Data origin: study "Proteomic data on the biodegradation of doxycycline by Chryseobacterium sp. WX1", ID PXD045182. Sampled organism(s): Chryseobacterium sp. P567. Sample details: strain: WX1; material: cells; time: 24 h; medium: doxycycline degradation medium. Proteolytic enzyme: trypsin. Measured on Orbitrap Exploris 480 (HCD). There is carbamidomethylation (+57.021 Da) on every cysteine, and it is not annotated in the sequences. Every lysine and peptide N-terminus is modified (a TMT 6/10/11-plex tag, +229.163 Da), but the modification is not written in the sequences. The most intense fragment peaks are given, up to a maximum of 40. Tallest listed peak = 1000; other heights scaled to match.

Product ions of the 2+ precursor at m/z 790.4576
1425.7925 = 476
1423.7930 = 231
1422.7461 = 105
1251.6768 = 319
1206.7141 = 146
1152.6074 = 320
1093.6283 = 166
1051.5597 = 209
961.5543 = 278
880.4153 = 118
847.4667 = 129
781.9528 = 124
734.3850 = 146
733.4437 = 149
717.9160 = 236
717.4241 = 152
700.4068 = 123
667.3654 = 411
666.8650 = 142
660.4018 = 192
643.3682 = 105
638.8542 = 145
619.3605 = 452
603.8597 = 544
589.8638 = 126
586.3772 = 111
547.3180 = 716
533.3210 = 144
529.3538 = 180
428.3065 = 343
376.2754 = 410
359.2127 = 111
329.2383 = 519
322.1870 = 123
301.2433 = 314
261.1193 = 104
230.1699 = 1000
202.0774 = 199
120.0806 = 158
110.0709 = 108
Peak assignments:
m/z 376.2754: y1+
m/z 619.3605: y3+
m/z 734.3850: y4+
m/z 847.4667: y5+
m/z 1051.5597: y7+
m/z 1152.6074: y8+
m/z 1251.6768: y9+
m/z 329.2383: b1+
m/z 428.3065: b2+
m/z 529.3538: b3+
m/z 586.3772: b4+
m/z 733.4437: b5+
m/z 961.5543: b7+
m/z 301.2433: a1+
m/z 120.0806: immonium F
m/z 230.1699: tag ion
Leading candidate: VVTGFLDNEK
Confidence: secure
Mods: only the fixed ones | Molecular formula: C66[13C]8H120N14[15N]2O21 | Monoisotopic mass: 1578.9023 Da | Explained intensity: 50% | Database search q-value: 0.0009 | Peptide ends: one end was not made by the enzyme | Order not fixed by the main ion series: N8-E9